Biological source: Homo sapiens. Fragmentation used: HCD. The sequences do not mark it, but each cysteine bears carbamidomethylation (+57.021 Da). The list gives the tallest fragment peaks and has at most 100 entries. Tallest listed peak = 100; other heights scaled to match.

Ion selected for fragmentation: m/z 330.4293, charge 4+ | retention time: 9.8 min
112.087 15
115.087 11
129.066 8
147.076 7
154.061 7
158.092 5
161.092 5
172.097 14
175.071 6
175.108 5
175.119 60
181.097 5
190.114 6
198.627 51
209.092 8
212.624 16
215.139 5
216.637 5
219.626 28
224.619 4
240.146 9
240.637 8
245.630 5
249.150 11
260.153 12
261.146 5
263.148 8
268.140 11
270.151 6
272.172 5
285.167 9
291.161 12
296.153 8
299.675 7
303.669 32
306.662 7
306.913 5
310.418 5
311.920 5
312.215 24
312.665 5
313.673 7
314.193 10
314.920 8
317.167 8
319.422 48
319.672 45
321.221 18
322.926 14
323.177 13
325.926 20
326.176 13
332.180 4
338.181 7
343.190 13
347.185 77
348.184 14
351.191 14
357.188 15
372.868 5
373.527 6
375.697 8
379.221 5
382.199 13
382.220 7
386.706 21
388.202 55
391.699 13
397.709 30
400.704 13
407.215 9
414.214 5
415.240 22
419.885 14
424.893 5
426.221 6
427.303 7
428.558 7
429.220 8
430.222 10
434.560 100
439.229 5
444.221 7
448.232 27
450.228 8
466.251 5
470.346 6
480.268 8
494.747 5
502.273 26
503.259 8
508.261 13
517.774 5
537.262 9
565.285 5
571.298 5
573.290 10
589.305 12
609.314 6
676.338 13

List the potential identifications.
#1 (-17.03)-QRRTTSSSTRR (prob. 99%)

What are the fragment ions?
y1 at 175.119, y3^2 at 216.637, y4^2 at 260.153, y5^2 at 303.669, y6^2 at 347.185, y7^2 at 397.709, y8^2 at 448.232, y8^4 at 224.619, y9^3 at 351.191, b2 at 268.140, b3^2 at 212.624, b4^2 at 263.148, b5^2 at 313.673, b6^2 at 357.188, b7^2 at 400.704, b8^2 at 444.221, b9^2 at 494.747, b10^3 at 382.199, y1-NH3 at 158.092, y2-NH3 at 314.193, y3-NH3 at 415.240, y4-NH3 at 502.273, y5-NH3 at 589.305, y6-NH3 at 676.338, y6-H2O^2 at 338.181, y8-H2O^2 at 439.229, y9-NH3^2 at 517.774, b3-NH3 at 407.215, b4-NH3 at 508.261, b5-NH3 at 609.314, b6-H2O^2 at 348.184, b7-H2O^2 at 391.699, a2 at 240.146, precursor-H2O^4 at 325.926, precursor-NH3^4 at 326.176, SS-CO internal at 147.076, SS internal at 175.071, immonium R-NH3 at 112.087